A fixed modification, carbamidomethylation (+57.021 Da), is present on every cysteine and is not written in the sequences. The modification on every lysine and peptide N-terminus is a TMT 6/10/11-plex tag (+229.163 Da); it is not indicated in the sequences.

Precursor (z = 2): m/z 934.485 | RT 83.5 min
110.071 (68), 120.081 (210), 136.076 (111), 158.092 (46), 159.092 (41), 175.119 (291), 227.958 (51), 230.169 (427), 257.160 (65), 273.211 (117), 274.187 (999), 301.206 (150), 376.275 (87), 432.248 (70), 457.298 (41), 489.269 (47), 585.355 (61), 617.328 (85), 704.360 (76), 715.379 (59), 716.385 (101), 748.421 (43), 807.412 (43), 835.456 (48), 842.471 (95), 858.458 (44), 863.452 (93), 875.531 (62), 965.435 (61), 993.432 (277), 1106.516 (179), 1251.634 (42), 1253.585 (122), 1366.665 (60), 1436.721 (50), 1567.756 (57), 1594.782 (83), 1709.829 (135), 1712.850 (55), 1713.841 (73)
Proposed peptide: AMGQSCELFLIDVR (near certain)
Chemical formula: C78[13C]4H135N20[15N]O24S2; Calculated monoisotopic mass: 1866.9535 Da; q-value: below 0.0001; Protein: Eukaryotic translation initiation factor 3 subunit I (eIF3i, O02195); Residues: 115-128; Taxon: Drosophila melanogaster; Neutral mass: 1866.955 Da; Order not fixed by the main ion series: C6-E7, I11-D12
Explained peaks: 274.187 is y2; 230.169 is cleaved tag; 175.119 is y1; 993.432 is b7; 120.081 is imm. F; 1106.516 is b8; 301.206 is b1; 1253.585 is b9; 273.211 is a1; 617.328 is b4; 1594.782 is b12; 704.360 is b5; 432.248 is b2; 257.160 is y2-17; 875.531 is y7; 965.435 is a7; 1366.665 is b10; 1567.756 is y13; 1436.721 is y12; 489.269 is b3; 158.092 is y1-17; 1251.634 is y10

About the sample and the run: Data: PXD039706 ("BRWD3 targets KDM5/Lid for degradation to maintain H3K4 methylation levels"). The sample originates from Drosophila melanogaster. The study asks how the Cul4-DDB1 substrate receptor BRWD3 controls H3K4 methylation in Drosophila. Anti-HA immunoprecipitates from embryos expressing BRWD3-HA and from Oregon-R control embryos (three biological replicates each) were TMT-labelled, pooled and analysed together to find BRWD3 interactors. Conditions of this sample: material: embryos; time: 18-24 h after egg laying; extract: anti-HA immunoprecipitation; mixed conditions: BRWD3-HA IP and Oregon-R control IP, 3 replicates each. Digestion protease: trypsin. Mass spectrometer Orbitrap Fusion, fragmentation HCD.